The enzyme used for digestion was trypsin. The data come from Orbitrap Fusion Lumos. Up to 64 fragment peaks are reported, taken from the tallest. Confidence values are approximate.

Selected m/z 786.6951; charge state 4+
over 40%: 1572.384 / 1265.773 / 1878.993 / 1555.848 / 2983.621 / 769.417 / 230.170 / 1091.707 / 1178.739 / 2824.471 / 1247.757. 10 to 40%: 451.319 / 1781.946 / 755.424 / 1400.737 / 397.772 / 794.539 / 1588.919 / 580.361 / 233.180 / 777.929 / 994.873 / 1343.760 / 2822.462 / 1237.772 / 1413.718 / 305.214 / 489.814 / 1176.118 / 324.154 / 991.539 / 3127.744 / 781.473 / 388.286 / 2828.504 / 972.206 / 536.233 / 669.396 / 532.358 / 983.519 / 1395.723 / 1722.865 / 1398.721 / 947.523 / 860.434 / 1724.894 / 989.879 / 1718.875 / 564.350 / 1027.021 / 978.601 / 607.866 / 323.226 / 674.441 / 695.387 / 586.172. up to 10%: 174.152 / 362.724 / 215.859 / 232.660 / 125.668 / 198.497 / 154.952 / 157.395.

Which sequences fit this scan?
(+304.21)-GK(+304.21)PSISSPPEPDESK(+304.21)DEK(+304.21)
Confidence: 0.99

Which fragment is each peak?
intact tag: 305.21
int. PPE: 324.15
b_2++: 397.77
y_1+: 451.32
b_4++: 489.81
int. PPEPD: 536.23
y_4++: 564.35
y_2+: 580.36
y_5++: 607.87
y_3+: 695.39
y_8-H2O++: 769.42
b_2+: 794.54
y_12++: 983.52
y_13++: 1027.02
b_5+: 1091.71
b_6+: 1178.74
a_7+: 1237.77
b_7-H2O+: 1247.76
b_7+: 1265.77
y_6+: 1343.76
y_8+: 1555.85
prec++: 1572.38
b_10+: 1588.92
y_10+: 1781.95
y_11+: 1878.99

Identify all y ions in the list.
y1, y2, y3, y4, y5, y6, y8, y10, y11, y12 and y13.